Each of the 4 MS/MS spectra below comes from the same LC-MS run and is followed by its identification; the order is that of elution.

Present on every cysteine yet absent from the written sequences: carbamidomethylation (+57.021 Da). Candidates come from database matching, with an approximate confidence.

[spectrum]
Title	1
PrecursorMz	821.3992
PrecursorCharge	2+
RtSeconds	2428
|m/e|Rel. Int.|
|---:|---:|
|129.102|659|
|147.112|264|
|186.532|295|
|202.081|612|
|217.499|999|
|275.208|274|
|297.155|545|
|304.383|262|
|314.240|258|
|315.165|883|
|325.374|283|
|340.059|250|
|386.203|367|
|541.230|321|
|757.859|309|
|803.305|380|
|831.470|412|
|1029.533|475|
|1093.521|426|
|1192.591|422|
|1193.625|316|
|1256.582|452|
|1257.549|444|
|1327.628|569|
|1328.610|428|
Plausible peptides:
  NSIAYM(ox)DQASGNVKK (99%)
Error: +0.6 ppm | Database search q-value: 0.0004 | Protein match: Collagen alpha-1(III) chain (COL3A1, P02461) | Order taken from the database: N1-S2, M6-D7, Q8-V13
Interpreted peaks:
147.11	y1 +K
275.21	y2 +K
831.47	y8
1093.52	y10 +M(ox)D
1256.58	y11 +Y
1327.63	y12 +A
202.08	b2 +NS
315.17	b3 +I
386.20	b4 +A
129.10	y1-H2O
1029.53	y10-CH4SO
1192.59	y11-CH4SO
297.16	b3-H2O

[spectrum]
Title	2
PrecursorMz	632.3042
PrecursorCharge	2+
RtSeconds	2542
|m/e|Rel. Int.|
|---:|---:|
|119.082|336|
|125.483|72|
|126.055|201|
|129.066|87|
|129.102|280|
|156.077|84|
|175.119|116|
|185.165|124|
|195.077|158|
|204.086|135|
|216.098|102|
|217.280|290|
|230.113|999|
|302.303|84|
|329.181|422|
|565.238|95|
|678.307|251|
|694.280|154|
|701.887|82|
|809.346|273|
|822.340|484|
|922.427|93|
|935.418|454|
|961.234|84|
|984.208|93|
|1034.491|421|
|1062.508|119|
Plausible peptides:
  TQVIQETCER (99%)
Error: +1.1 ppm | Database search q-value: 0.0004 | Protein match: C-X-C chemokine receptor type 2 (CXCR2, P25025) | Order taken from the database: T1-Q2, T7-E9
Interpreted peaks:
175.12	y1 +R
565.24	y4 +TCE
694.28	y5 +E
822.34	y6 +Q
935.42	y7 +I
1034.49	y8 +V
230.11	b2 +TQ
329.18	b3 +V

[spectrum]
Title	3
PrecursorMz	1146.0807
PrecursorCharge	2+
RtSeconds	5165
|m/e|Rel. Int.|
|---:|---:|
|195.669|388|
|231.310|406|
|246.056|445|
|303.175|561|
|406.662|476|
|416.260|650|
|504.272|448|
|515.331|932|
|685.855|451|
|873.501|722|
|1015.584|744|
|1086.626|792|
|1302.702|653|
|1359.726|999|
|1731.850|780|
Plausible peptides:
  AFLEVNEEGSEAAASTAVVIAGR (90%)
Error: +1.2 ppm | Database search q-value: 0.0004 | Protein match: Antithrombin-III (SERPINC1, P01008) | Order taken from the database: A1-V5, N6-E8, S10-E11, S15-V18, A21-R23
Interpreted peaks:
303.18	y3 +AGR
416.26	y4 +I
515.33	y5 +V
873.50	y9
1015.58	y11 +AA
1086.63	y12 +A
1302.70	y14 +SE
1359.73	y15 +G
1731.85	y18 +NEE

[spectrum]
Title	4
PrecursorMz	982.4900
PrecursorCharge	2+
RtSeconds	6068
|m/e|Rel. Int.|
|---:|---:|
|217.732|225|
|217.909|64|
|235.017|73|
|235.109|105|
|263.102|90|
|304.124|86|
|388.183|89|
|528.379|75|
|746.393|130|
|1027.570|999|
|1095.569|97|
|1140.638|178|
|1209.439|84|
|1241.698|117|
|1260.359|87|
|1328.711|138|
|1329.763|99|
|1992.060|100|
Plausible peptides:
  DFVNCSTLPALNLASWR (90%)
Error: +1.7 ppm | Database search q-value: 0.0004 | Protein match: Myeloperoxidase (MPO, P05164) | Order taken from the database: D1-F2, V3-C5, P9-L11, N12-R17
Interpreted peaks:
746.39	y6
1027.57	y9 +PAL
1140.64	y10 +L
1241.70	y11 +T
1328.71	y12 +S
263.10	b2 +DF
235.11	a2

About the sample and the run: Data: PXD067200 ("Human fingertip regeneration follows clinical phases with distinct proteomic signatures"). The sample under study is from Homo sapiens. Sample details: material: wound fluid; clinical group: fingertip amputation wound; treatment: silicone finger cap. The digestion used trypsin. The mass spectrometer was Q Exactive HF.